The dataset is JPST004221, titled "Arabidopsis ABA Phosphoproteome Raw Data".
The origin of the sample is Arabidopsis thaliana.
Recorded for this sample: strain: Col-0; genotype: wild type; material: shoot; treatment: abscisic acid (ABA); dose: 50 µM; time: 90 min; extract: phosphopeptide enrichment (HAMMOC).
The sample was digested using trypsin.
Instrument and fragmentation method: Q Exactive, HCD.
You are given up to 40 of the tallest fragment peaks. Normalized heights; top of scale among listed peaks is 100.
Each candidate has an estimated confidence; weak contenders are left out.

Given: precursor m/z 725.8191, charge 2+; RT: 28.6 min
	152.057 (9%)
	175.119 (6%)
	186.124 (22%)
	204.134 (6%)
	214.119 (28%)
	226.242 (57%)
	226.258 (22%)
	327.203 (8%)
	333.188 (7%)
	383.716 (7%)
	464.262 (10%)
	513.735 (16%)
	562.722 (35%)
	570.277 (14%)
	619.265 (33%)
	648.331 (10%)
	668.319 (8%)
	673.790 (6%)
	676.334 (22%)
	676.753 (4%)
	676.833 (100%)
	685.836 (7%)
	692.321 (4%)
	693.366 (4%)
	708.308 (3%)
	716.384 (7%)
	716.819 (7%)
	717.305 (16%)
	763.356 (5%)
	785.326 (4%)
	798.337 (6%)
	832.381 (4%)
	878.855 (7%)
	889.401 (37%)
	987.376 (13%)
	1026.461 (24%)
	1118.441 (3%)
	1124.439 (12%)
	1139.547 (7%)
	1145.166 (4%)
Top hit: NVIHGS(+79.97)DSVESAR
How sure: 99%
Could also be: none found
PTMs: phosphorylation on S6; Calculated monoisotopic mass: 1449.6249 Da; Mass error: -0.9 ppm; Bond coverage: 7 of 12; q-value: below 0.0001
Fragment ions: {"y1": 175.12, "a2": 186.12, "b2": 214.12, "b3": 327.20, "y3": 333.19, "b4": 464.26, "y10-H3PO4++": 513.74, "y10++": 562.72, "y11-H3PO4++": 570.28, "y11++": 619.27, "y6": 648.33, "precursor-H3PO4++": 676.83, "precursor-H2O++": 716.82, "precursor-NH3++": 717.31, "y7": 763.36, "y8-H3PO4": 832.38, "y9-H3PO4": 889.40, "y9": 987.38, "y10-H3PO4": 1026.46, "b10": 1118.44, "y10": 1124.44, "y11-H3PO4": 1139.55}